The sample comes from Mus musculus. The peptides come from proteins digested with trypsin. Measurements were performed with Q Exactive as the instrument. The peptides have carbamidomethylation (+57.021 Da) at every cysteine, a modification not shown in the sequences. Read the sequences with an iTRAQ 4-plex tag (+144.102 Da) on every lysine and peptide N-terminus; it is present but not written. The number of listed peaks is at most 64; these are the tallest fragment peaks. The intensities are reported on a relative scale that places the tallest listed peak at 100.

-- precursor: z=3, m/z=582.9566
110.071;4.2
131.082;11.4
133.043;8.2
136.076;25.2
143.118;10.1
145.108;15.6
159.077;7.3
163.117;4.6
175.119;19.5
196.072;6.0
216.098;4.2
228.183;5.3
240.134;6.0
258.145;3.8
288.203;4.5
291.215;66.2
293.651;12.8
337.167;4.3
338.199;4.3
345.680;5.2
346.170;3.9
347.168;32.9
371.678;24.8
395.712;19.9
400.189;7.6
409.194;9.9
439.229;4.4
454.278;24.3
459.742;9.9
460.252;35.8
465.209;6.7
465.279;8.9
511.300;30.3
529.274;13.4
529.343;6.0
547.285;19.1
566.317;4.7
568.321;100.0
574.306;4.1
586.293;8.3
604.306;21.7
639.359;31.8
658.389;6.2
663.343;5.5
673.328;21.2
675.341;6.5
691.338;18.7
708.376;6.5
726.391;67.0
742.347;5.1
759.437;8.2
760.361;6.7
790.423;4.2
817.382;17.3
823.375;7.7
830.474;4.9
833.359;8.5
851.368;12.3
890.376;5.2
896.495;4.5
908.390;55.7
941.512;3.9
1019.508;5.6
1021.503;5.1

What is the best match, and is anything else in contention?
SDISGSCGISAGGYK
Assignment confidence: very strong, 99%

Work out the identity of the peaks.
y1 +K	291.215
y2 +Y	454.278
y3 +G	511.300
y4 +G	568.321
y5 +A	639.359
y6 +S	726.391
y8 +GI	896.495
b2 +SD	347.168
b3 +I	460.252
b4 +S	547.285
b5 +G	604.306
b6 +S	691.338
b7 +C	851.368
b8 +G	908.390
y6-H2O	708.376
b4-H2O	529.274
b5-H2O	586.293
b6-H2O	673.328
b7-H2O	833.359
b8-H2O	890.376
a6	663.343
a7	823.375
int. SA-CO	131.082
int. SA	159.077
int. SAG	216.098
int. ISG-H2O	240.134
int. ISG	258.145
immonium C(cam)	133.043
immonium Y	136.076
tag ion	145.108

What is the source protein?
Disintegrin and metalloproteinase domain-containing protein 2 (Adam2, Q60718), residues 522 to 536.

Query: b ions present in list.
b2, b3, b4, b5, b6, b7 and b8.